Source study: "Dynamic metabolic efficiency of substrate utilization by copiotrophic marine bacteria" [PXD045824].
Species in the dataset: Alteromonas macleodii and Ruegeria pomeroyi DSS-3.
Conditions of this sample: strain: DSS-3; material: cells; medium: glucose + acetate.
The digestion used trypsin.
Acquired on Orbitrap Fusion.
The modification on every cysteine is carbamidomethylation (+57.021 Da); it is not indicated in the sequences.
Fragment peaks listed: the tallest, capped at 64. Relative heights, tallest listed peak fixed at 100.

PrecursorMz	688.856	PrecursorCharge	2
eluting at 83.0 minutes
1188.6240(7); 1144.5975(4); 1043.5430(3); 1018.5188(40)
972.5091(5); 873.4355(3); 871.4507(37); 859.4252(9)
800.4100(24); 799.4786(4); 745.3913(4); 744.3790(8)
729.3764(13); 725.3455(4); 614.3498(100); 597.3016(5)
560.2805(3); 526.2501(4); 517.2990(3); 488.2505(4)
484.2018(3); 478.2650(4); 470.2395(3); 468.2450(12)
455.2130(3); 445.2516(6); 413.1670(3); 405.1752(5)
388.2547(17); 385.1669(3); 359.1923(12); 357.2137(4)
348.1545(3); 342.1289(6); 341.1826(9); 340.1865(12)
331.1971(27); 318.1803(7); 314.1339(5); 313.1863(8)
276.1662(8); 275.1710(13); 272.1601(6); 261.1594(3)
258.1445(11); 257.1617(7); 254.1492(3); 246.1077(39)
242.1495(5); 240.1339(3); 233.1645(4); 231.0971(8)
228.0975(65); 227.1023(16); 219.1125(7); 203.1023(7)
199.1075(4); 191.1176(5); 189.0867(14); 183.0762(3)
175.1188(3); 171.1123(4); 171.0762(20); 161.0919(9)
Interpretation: STGLFAADPELQK
Match probability: 0.99
Other candidates: none in contention
Modifications: none | Molecular formula: C61H97N15O21 | Cleavages seen: 10 of 12 | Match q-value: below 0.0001 | Protein match: Phosphomannomutase/phosphoglucomutase (algC, Q5LUV6) | Protein's organism: Ruegeria pomeroyi
What each peak is:
1188.6240(7) y11; 1144.5975(4) ?; 1043.5430(3) ?; 1018.5188(40) y9
972.5091(5) ?; 873.4355(3) ?; 871.4507(37) y8; 859.4252(9) ?
800.4100(24) y7; 799.4786(4) ?; 745.3913(4) ?; 744.3790(8) ?
729.3764(13) y6; 725.3455(4) ?; 614.3498(100) y5; 597.3016(5) ?
560.2805(3) ?; 526.2501(4) ?; 517.2990(3) y4; 488.2505(4) b5-H2O
484.2018(3) ?; 478.2650(4) ?; 470.2395(3) ?; 468.2450(12) int. PELQ
455.2130(3) int. DPEL; 445.2516(6) ?; 413.1670(3) int. ADPE; 405.1752(5) int. FAAD
388.2547(17) y3; 385.1669(3) ?; 359.1923(12) b4; 357.2137(4) ?
348.1545(3) ?; 342.1289(6) int. DPE; 341.1826(9) b4-H2O; 340.1865(12) int. PEL
331.1971(27) a4; 318.1803(7) int. GLF; 314.1339(5) ?; 313.1863(8) ?
276.1662(8) ?; 275.1710(13) y2; 272.1601(6) int. TGL; 261.1594(3) int. LF
258.1445(11) y2-NH3; 257.1617(7) y2-H2O; 254.1492(3) int. TGL-H2O; 246.1077(39) b3
242.1495(5) int. LQ; 240.1339(3) ?; 233.1645(4) int. LF-CO; 231.0971(8) ?
228.0975(65) b3-H2O; 227.1023(16) int. PE; 219.1125(7) int. FA; 203.1023(7) ?
199.1075(4) int. PE-CO; 191.1176(5) int. FA-CO; 189.0867(14) b2; 183.0762(3) ?
175.1188(3) ?; 171.1123(4) int. GL; 171.0762(20) b2-H2O; 161.0919(9) a2
Likely also present: TETALDALDNGVR (2+, m/z 687.85): y1 175.1188, b2 231.0971, y4 445.2516, y5 560.2805, y8 859.4252, y9 972.5091, y10 1043.5430, y11 1144.5975